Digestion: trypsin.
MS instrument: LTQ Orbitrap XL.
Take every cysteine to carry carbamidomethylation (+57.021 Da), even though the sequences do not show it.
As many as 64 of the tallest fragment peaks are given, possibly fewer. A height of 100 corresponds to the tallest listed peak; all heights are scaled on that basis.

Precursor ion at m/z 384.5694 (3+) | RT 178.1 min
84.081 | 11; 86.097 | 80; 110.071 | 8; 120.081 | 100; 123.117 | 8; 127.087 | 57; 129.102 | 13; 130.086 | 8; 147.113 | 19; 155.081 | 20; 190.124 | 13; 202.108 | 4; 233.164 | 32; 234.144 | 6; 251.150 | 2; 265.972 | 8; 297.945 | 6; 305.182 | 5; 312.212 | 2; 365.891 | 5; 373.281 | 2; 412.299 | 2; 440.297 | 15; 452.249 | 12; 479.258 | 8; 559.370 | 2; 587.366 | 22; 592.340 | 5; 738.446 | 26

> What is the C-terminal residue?
K (lysine).

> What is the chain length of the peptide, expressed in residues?
It contains 10 residues.

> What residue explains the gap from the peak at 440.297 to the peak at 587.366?
Delta = 147.069; match: phenylalanine (F) (residue mass 147.068).

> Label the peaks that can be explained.
84.081 (immonium K-NH3); 86.097 (immonium L/I); 120.081 (immonium F); 127.087 (b2-NH3++); 129.102 (y1-H2O); 130.086 (y1-NH3); 147.113 (y1); 234.144 (y2); 305.182 (y3); 412.299 (a4); 440.297 (b4); 452.249 (y4); 559.370 (a5); 587.366 (b5)

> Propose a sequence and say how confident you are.
RLGLFIFASK, 0.99